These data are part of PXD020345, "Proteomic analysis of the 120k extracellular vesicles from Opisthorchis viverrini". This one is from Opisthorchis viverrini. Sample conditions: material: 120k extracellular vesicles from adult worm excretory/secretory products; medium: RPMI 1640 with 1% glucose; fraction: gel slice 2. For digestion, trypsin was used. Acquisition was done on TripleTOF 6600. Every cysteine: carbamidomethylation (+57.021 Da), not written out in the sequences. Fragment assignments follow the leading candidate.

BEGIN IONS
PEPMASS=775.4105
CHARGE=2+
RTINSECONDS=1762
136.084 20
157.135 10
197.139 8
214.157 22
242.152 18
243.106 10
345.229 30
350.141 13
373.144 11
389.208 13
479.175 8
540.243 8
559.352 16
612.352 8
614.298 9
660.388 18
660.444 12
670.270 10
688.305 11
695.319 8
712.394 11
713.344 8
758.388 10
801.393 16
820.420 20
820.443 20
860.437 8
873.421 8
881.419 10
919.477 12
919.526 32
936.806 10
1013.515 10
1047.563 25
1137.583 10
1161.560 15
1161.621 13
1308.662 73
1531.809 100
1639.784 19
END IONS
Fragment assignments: a2 214.157, b2 242.152, y3 345.229, y5 559.352, b5-NH3 614.298, b6-H2O 712.394, y7 820.443, y8 919.526, y9 1047.563, y10 1161.621, y11 1308.662
What it could be:
1) QLFNQVCTTIGLR	0.99
Elemental formula: C67H112N20O20S
Matched intensity: 39%
Bond coverage: 7 of 12
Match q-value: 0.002
Protein match: FERM domain-containing protein (T265_01853, A0A074ZYC4)
Residues: 414-426